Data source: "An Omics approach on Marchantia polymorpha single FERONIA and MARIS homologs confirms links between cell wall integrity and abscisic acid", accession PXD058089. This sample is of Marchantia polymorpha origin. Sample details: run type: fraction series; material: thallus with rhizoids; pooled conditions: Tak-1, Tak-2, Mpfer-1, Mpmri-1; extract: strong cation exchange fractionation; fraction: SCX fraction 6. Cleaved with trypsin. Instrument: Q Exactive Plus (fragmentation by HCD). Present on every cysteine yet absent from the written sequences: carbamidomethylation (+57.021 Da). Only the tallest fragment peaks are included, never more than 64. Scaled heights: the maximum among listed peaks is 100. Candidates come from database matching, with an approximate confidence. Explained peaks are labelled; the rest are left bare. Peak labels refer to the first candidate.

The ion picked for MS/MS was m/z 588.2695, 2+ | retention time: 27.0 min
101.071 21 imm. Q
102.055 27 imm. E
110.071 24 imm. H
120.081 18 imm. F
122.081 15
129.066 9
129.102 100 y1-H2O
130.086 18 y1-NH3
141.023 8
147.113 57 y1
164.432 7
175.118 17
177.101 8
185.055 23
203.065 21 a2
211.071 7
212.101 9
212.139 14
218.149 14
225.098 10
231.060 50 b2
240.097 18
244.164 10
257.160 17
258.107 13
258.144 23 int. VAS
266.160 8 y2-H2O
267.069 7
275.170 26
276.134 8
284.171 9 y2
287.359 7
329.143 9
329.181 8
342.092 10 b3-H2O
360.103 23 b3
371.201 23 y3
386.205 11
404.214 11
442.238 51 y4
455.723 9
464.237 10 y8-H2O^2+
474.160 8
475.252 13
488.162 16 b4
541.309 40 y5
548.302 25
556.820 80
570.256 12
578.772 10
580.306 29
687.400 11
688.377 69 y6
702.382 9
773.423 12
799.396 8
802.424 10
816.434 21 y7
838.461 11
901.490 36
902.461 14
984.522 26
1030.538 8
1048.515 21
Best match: DDEQFVASHK, 0.99
Modifications: none
Elemental formula: C50H74N14O19
Calculated mass: 1174.5255 Da
Mass error: -0.9 ppm
Bond coverage: 8 of 9
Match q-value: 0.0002
Measured neutral mass: 1174.524 Da
Order taken from the database: none
Further peaks fit a co-eluting peptide: KM[Oxidation]VDVLAEQK (2+), giving y2 = 275.170, b2 = 276.134, y3 = 404.214, y4 = 475.252, y6 = 687.400, b6 = 702.382, b7 = 773.423, y7 = 802.424, b8 = 902.461